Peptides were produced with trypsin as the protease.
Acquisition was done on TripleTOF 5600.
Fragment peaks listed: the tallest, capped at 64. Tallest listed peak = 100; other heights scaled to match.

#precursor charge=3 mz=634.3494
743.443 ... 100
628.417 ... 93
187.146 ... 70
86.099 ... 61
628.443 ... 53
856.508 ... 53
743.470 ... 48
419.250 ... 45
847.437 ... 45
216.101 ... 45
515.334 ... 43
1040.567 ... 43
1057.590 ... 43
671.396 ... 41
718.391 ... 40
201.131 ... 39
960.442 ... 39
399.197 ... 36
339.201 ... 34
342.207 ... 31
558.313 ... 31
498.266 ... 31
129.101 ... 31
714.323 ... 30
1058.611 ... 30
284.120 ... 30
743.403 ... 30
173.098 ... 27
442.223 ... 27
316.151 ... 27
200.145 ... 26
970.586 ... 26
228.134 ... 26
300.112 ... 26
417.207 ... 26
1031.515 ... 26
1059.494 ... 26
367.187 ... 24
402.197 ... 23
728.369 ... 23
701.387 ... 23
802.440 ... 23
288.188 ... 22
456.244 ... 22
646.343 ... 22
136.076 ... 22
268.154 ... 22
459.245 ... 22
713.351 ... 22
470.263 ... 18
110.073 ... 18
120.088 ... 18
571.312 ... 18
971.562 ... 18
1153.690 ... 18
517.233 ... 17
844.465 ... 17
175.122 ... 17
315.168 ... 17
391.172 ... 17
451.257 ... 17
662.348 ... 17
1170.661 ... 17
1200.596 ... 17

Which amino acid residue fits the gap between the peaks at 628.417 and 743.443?
The interval measures 115.026 and matches aspartate (D), residue mass 115.027.

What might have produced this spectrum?
TLDSVSQISNIDLLNLR - 99%

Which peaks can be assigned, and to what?
175.12 = y1, 515.33 = y4, 628.42 = y5, 743.44 = y6, 856.51 = y7, 970.59 = y8, 1057.59 = y9, 1170.66 = y10, 1040.57 = y9-NH3, 498.27 = b5-H2O, 713.35 = b7-H2O, 714.32 = b7-NH3, 187.15 = a2, 315.17 = internal VSQ, 316.15 = internal LDS, 402.20 = internal SVSQ, 456.24 = internal NIDL, 86.10 = imm. L/I

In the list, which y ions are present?
y1, y4, y5, y6, y7, y8, y9 and y10.

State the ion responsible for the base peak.
That's y6 at m/z 743.443, in other words the last 6 residues (DLLNLR), charge 1+.